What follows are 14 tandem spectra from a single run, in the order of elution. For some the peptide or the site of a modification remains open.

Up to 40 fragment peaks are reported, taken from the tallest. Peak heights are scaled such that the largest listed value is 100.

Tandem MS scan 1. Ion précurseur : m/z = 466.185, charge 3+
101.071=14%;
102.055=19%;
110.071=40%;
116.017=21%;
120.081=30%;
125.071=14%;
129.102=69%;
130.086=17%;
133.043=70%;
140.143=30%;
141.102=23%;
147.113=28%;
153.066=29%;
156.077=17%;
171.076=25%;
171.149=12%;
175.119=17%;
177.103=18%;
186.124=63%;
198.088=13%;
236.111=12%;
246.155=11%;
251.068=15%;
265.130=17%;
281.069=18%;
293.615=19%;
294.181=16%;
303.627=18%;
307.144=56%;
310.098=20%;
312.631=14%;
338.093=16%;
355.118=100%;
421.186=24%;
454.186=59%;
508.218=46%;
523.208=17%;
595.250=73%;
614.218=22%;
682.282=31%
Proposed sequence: (cam)-C(cam)HVC(cam)TSSSNC(cam)K (about even, 40%); else C(cam)H(cam)VC(cam)TSSSNC(cam)K (less likely, 35%)
These differ only in where the modification sits.
Fragment assignments (best match): y1 (147.113) | y2 (307.144) | y3 (421.186) | y4 (508.218) | y5 (595.250) | y6 (682.282) | b2 (355.118) | b3 (454.186) | b4 (614.218) | y1-H2O (129.102) | y1-NH3 (130.086) | imm. H (110.071) | imm. C(cam) (133.043)

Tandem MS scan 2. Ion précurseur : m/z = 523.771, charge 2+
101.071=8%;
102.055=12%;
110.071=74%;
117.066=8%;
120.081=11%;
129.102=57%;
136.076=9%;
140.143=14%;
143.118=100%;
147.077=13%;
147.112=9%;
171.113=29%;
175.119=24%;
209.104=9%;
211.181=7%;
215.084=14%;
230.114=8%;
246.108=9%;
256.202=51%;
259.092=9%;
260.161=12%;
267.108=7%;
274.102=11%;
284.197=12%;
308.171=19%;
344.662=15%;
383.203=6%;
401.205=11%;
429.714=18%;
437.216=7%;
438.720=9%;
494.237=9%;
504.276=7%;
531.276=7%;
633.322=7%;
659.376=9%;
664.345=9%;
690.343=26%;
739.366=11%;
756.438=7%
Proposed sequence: VAHEINHGIG (almost certain, 98%)
PTMs: none; Theoretical neutral mass: 1045.5305 Da; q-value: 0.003; Protein match: Suprabasin (SBSN, Q6UWP8); Protein positions: 97-106; Termini: one end was not made by the enzyme
Fragment assignments: y4 (383.203) | y7 (739.366) | y8++ (438.720) | b2 (171.113) | b3 (308.171) | b4 (437.216) | b6 (664.345) | b7++ (401.205) | b8++ (429.714) | a2 (143.118) | AH internal (209.104) | HE internal (267.108) | HEIN internal (494.237) | imm. E (102.055) | imm. H (110.071)

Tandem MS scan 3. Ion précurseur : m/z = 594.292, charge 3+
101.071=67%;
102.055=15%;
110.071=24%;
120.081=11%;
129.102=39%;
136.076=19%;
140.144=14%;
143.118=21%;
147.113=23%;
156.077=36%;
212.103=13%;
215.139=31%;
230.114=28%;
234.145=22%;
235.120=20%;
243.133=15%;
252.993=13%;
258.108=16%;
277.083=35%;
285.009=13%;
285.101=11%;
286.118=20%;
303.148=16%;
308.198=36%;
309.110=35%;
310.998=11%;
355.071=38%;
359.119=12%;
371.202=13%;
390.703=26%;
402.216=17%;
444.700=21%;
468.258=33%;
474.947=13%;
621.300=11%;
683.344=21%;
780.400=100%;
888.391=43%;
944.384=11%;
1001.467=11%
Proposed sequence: (carb)-MKVQDQDLPNTPHSK (highly likely, 85%)
PTMs: carbamylation on the N-terminus; Theoretical neutral mass: 1779.8574 Da; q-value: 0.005; Protein match: Desmocollin-1 (DSC1, Q08554); Protein positions: 375-389
Fragment assignments: y1 (147.113) | y2 (234.145) | y3 (371.202) | y4 (468.258) | y6 (683.344) | y7 (780.400) | y7++ (390.703) | b2 (303.148) | b3 (402.216) | b7 (888.391) | b7++ (444.700) | b8 (1001.467) | y1-H2O (129.102) | b2-NH3 (286.118) | PN internal (212.103) | PH internal (235.120) | DQD internal (359.119) | imm. Q (101.071) | imm. H (110.071)

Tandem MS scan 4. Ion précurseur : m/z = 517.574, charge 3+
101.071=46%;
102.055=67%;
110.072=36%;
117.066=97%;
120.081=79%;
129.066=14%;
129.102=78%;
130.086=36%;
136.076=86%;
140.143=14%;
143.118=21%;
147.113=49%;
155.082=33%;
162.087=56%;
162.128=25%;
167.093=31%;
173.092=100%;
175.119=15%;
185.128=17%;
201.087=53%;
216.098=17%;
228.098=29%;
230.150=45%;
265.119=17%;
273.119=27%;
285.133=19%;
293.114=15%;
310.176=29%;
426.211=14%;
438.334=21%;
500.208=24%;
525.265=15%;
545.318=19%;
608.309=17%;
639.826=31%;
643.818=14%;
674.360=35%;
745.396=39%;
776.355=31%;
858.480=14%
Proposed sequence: AEFHH(cam)SIM(ox)SQYK (less likely, 20%); else AEFH(cam)HSIM(ox)SQYK (less likely, 20%)
These differ only in where the modification sits.
Fragment assignments (best match): y1 (147.113) | y2 (310.176) | y4 (525.265) | b2 (201.087) | y1-H2O (129.102) | y1-NH3 (130.086) | a2 (173.092) | imm. Q (101.071) | imm. E (102.055) | imm. H (110.072) | imm. F (120.081) | imm. Y (136.076)

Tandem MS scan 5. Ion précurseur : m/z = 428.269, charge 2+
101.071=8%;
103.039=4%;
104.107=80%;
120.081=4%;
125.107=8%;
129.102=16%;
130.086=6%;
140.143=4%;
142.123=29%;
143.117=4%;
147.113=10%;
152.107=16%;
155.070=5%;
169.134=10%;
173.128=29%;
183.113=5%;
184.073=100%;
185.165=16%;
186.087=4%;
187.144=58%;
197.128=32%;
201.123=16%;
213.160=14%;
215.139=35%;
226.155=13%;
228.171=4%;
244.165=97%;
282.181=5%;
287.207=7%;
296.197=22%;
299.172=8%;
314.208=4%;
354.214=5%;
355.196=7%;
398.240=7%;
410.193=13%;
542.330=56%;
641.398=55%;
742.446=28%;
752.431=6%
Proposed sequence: QGLTVLPK (less likely, 25%)
Fragment assignments: y1 (147.113) | y2 (244.165) | b2 (186.087) | b3 (299.172) | y1-H2O (129.102) | y1-NH3 (130.086) | y2-H2O (226.155) | a1 (101.071)

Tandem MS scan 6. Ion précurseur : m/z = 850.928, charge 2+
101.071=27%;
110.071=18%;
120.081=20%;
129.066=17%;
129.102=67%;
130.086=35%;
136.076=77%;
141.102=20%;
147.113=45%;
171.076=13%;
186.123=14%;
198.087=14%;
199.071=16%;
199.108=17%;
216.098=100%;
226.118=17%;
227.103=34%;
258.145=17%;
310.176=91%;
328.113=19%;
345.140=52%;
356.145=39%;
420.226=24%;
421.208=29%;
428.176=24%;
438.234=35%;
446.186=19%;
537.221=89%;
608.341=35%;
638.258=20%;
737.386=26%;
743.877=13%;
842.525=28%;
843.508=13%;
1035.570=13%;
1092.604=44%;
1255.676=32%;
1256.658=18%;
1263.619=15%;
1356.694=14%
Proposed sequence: TNETYGK(cam)LEAVQYK (more likely than not, 65%); else TNETYGKLE(cam)AVQYK (less likely, 5%)
These differ only in where the modification sits.
Fragment assignments (best match): y1 (147.113) | y2 (310.176) | y3 (438.234) | y5 (608.341) | y6 (737.386) | y9 (1092.604) | y10 (1255.676) | b2 (216.098) | b3 (345.140) | b4 (446.186) | b11 (1263.619) | y1-H2O (129.102) | y1-NH3 (130.086) | y3-H2O (420.226) | y3-NH3 (421.208) | b2-H2O (198.087) | b2-NH3 (199.071) | b3-NH3 (328.113) | b4-H2O (428.176) | imm. Q (101.071) | imm. Y (136.076)

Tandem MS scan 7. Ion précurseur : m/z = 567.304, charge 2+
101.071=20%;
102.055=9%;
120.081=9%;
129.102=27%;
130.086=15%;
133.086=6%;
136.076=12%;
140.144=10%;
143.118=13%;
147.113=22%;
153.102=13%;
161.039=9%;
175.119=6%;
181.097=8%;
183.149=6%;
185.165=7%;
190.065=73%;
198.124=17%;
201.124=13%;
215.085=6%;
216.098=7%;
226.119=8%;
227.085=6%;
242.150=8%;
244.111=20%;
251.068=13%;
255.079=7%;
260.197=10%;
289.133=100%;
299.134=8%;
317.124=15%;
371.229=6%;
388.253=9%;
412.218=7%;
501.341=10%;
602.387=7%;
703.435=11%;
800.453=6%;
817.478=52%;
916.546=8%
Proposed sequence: (cam)-C(cam)VNTTLQIK (more likely than not, 75%)
Fragment assignments: y1 (147.113) | y2 (260.197) | y3 (388.253) | y4 (501.341) | y5 (602.387) | y6 (703.435) | y7 (817.478) | y8 (916.546) | b2 (317.124) | y1-H2O (129.102) | y1-NH3 (130.086) | y3-NH3 (371.229) | y7-NH3 (800.453) | a1 (190.065) | a2 (289.133) | NT internal (216.098) | LQ internal (242.150) | imm. Q (101.071)

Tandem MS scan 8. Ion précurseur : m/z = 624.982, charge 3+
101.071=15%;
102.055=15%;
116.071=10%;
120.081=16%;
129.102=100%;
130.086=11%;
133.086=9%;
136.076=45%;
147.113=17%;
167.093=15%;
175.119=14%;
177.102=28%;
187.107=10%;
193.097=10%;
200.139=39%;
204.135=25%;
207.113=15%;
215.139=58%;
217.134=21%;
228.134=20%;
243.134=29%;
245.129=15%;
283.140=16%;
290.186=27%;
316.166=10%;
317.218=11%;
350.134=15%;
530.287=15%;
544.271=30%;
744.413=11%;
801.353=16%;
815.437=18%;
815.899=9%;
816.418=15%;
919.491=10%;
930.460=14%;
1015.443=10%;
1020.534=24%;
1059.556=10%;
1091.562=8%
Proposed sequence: LEPGQQC(cam)LTTH(cam)AYLGK (less likely, 35%)
Fragment assignments: y1 (147.113) | y2 (204.135) | y3 (317.218) | y14++ (815.899) | y14+++ (544.271) | b2 (243.134) | y1-H2O (129.102) | y1-NH3 (130.086) | y2-NH3 (187.107) | y8-NH3 (930.460) | a2 (215.139) | PGQ internal (283.140) | imm. Q (101.071) | imm. E (102.055) | imm. Y (136.076)

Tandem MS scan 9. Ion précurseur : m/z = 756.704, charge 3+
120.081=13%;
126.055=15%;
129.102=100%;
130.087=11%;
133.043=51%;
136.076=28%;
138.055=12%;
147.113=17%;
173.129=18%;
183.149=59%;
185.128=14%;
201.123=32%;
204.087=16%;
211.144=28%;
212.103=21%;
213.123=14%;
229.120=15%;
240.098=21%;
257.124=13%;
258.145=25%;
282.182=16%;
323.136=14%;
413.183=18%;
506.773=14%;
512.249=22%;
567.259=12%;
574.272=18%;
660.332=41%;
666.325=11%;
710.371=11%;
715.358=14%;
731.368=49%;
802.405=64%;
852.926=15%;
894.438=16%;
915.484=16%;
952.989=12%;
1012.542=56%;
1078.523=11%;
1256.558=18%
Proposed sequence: VTGDH(cam)VDLTTC(cam)PLAAGAQQEK (about even, 40%); else (cam)-VTGDHVDLTTC(cam)PLAAGAQQEK (less likely, 15%)
These differ only in where the modification sits.
Fragment assignments (best match): y1 (147.113) | y6 (660.332) | y7 (731.368) | y8 (802.405) | y9 (915.484) | y10 (1012.542) | y10++ (506.773) | b2 (201.123) | b3 (258.145) | b6 (666.325) | b8 (894.438) | b11 (1256.558) | y1-H2O (129.102) | y1-NH3 (130.087) | b10-H2O (1078.523) | a2 (173.129) | PL-CO internal (183.149) | LA internal (185.128) | PL internal (211.144) | DL internal (229.120) | QQ internal (257.124) | PLA internal (282.182) | imm. C(cam) (133.043)

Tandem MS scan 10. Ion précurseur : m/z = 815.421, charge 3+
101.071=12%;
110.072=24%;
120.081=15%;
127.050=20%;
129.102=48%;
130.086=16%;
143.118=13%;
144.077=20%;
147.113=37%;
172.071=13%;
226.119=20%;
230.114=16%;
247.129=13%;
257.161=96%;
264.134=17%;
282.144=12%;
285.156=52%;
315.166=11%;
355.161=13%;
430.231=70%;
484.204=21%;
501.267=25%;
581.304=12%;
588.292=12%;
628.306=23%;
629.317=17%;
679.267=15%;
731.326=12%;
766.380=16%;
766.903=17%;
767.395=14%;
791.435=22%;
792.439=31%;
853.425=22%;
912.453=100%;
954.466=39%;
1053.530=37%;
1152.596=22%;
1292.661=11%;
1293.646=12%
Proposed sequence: (cam)-NILDRQDPPSVVVTSHQAPGEK (highly likely, 90%)
PTMs: carbamidomethylation on the N-terminus; Theoretical neutral mass: 2443.2456 Da; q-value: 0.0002; Protein match: Zinc-alpha-2-glycoprotein (AZGP1, P25311); Protein positions: 199-220
Fragment assignments: y1 (147.113) | y4 (430.231) | y5 (501.267) | y6 (629.317) | y6++ (315.166) | y7 (766.380) | y8 (853.425) | y9 (954.466) | y10 (1053.530) | y11 (1152.596) | y15++ (766.903) | b1 (172.071) | b2 (285.156) | b7 (912.453) | b11 (1292.661) | y1-H2O (129.102) | y1-NH3 (130.086) | b10-H2O++ (588.292) | a1 (144.077) | a2 (257.161) | APG internal (226.119) | PPS-H2O internal (264.134) | PPS internal (282.144) | APGE internal (355.161) | imm. Q (101.071) | imm. H (110.072)

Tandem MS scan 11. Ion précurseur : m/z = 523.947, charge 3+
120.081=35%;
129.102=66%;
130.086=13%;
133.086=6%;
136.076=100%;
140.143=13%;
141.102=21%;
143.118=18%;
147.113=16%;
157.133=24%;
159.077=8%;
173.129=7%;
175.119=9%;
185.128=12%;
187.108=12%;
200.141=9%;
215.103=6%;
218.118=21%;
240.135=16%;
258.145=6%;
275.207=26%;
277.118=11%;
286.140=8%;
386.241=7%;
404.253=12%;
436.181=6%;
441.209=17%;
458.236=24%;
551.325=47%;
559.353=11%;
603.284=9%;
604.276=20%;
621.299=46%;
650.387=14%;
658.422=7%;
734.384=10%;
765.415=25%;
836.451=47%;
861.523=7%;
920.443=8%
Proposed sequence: (cam)-KGTNYLADVFEKK (more likely than not, 70%)
Fragment assignments: y1 (147.113) | y2 (275.207) | y3 (404.253) | y5 (650.387) | y6 (765.415) | y7 (836.451) | b4 (458.236) | b5 (621.299) | b6 (734.384) | b8 (920.443) | y1-H2O (129.102) | y1-NH3 (130.086) | y3-H2O (386.241) | b4-NH3 (441.209) | b5-H2O (603.284) | b5-NH3 (604.276) | LA-CO internal (157.133) | GT internal (159.077) | LA internal (185.128) | DV-CO internal (187.108) | DV internal (215.103) | EK-H2O internal (240.135) | EK internal (258.145) | FE internal (277.118) | ADV internal (286.140) | GTNY internal (436.181) | imm. F (120.081) | imm. Y (136.076)

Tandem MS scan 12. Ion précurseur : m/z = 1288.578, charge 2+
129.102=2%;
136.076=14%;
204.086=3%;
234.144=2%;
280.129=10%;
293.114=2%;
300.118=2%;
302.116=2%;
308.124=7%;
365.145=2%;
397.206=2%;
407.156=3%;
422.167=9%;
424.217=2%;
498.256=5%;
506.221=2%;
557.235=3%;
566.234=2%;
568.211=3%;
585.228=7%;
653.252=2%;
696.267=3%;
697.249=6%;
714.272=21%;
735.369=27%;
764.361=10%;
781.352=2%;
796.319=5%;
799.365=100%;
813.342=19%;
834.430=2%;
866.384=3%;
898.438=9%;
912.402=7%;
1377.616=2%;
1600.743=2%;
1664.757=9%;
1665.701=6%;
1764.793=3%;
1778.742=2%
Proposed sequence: (cam)-SYGGYEVVGGSSDSYLVPGM(ox)TYSK (more likely than not, 65%)
Fragment assignments: y2 (234.144) | y3 (397.206) | y4 (498.256) | y7 (799.365) | y8 (898.438) | y16 (1664.757) | b2 (308.124) | b3 (365.145) | b4 (422.167) | b5 (585.228) | b6 (714.272) | b7 (813.342) | b8 (912.402) | y1-H2O (129.102) | y7-CH4SO (735.369) | y7-H2O (781.352) | y8-CH4SO (834.430) | y16-CH4SO (1600.743) | b6-H2O (696.267) | a2 (280.129) | a5 (557.235) | YE internal (293.114) | PGM(ox) internal (302.116) | GGYE internal (407.156) | imm. Y (136.076)

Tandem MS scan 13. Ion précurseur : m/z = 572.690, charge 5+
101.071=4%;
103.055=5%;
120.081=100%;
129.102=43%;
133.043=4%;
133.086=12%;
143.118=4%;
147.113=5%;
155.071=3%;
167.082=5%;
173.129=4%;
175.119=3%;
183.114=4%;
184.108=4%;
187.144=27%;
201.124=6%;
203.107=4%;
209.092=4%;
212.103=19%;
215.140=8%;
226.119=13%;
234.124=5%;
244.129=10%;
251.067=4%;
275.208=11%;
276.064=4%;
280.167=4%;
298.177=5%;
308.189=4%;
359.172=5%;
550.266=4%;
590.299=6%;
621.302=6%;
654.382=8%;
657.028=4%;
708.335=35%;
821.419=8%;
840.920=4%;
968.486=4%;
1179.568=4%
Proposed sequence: IEKPSLLTM(ox)MKEN(deam)FPNFLSAC(cam)DKK isolated at M+1 (highly likely, 85%)
PTMs: oxidation on M9, deamidation on N13 and carbamidomethylation on C21; Theoretical neutral mass: 2857.4064 Da
Fragment assignments: y1 (147.113) | y2 (275.208) | y4 (550.266) | y5 (621.302) | y6 (708.335) | y7 (821.419) | y8 (968.486) | y10++ (590.299) | y1-H2O (129.102) | a2 (215.140) | SL-CO internal (173.129) | SL-H2O internal (183.114) | PN-CO internal (184.108) | SL internal (201.124) | PN internal (212.103) | DK internal (244.129) | C(cam)D internal (276.064) | PSL-H2O internal (280.167) | PSL internal (298.177) | FPN internal (359.172) | imm. F (120.081) | imm. C(cam) (133.043)

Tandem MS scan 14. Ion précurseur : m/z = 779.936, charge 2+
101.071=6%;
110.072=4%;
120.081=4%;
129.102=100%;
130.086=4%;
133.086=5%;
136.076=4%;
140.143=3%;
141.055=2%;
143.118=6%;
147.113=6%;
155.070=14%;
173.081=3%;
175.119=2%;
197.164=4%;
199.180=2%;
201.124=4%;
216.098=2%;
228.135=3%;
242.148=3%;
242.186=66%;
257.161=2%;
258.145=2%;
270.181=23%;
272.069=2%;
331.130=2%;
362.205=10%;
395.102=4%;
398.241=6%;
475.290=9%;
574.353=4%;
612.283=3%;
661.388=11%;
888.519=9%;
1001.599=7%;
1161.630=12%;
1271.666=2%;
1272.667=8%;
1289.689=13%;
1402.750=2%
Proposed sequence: (cam)-VLQC(cam)LNISVLSQK (about even, 60%)
Fragment assignments: y1 (147.113) | y3 (362.205) | y4 (475.290) | y5 (574.353) | y6 (661.388) | y8 (888.519) | y9 (1001.599) | y10 (1161.630) | y11 (1289.689) | b2 (270.181) | b3 (398.241) | y1-NH3 (130.086) | y2-H2O (257.161) | y2-NH3 (258.145) | y11-NH3 (1272.667) | a1 (129.102) | a2 (242.186) | IS internal (201.124) | SQ internal (216.098) | LN internal (228.135) | LQ internal (242.148) | imm. Q (101.071)

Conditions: The specimen is from Homo sapiens. Sample details: material: skin stratum corneum (tape strip); clinical group: actinic keratosis lesion. Protein cleavage by trypsin. Fragmentation by HCD; spectra measured on Q Exactive.